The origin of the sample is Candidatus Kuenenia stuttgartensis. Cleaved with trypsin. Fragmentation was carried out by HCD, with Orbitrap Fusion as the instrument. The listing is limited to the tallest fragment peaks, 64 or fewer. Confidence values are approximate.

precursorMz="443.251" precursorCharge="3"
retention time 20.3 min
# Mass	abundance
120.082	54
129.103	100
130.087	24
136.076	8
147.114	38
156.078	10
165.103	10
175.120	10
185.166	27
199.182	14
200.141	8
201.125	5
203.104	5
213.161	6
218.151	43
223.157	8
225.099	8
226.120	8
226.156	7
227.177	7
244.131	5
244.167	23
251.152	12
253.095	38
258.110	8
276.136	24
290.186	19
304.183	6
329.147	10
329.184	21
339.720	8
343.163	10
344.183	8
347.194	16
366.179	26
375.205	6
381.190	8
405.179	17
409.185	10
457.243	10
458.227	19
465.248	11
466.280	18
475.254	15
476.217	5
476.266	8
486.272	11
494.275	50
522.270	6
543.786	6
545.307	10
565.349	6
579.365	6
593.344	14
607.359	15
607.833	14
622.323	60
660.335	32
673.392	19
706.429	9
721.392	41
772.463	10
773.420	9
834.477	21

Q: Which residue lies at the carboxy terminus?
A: Lysine (K).

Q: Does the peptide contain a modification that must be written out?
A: None.

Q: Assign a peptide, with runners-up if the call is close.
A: LKDHLVFQEAK (99%)

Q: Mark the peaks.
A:
m/z 129.103: y1-H2O
m/z 622.323: y5
m/z 120.082: immonium F
m/z 494.275: b4
m/z 218.151: y2
m/z 721.392: y6
m/z 253.095: internal-DH
m/z 147.114: y1
m/z 185.166: internal-LV-CO
m/z 366.179: internal-DHL
m/z 130.087: y1-NH3
m/z 276.136: internal-FQ
m/z 834.477: y7
m/z 329.184: y3-H2O
m/z 458.227: y4-NH3
m/z 466.280: a4
m/z 405.179: internal-FQE
m/z 347.194: y3
m/z 607.359: b5
m/z 475.254: y4
m/z 607.833: y10++
m/z 251.152: internal-HL
m/z 486.272: y8++
m/z 465.248: internal-DHLV
m/z 457.243: y4-H2O
m/z 329.147: internal-QEA
m/z 706.429: b6
m/z 381.190: internal-KDH
m/z 258.110: internal-QE
m/z 200.141: y2-H2O
m/z 223.157: internal-HL-CO
m/z 225.099: internal-DH-CO
m/z 476.266: b4-H2O
m/z 579.365: a5
m/z 304.183: b5++
m/z 213.161: internal-LV
m/z 543.786: y9++
m/z 375.205: internal-VFQ
m/z 201.125: y2-NH3
m/z 476.217: internal-FQEA
m/z 244.131: internal-KD

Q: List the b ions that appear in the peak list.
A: b4, b5 and b6.

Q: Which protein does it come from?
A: Multifunctional fusion protein (secF, A0A6G7GKN5, Kuenenia stuttgartiensis), residues 701 to 711 (other genes whose proteins hold it: 1).

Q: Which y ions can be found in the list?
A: y1, y2, y3, y4, y5, y6, y7, y8, y9 and y10.